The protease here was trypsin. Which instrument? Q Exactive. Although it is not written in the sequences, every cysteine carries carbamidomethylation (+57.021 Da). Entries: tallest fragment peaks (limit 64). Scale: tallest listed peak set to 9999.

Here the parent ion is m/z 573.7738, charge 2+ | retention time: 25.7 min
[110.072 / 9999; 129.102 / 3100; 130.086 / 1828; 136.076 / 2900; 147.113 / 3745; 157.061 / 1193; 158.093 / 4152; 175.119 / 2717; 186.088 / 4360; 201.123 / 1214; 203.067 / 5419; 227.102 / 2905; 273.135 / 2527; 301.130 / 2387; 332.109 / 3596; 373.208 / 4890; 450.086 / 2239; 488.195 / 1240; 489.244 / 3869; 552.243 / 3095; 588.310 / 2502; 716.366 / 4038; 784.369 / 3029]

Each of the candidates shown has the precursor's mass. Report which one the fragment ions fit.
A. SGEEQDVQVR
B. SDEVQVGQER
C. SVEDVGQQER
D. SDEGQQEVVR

B

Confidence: 0.99
Explained peaks: 175.12 y1, 489.24 y4, 588.31 y5, 716.37 y6, 203.07 b2, 332.11 b3, 158.09 y1-NH3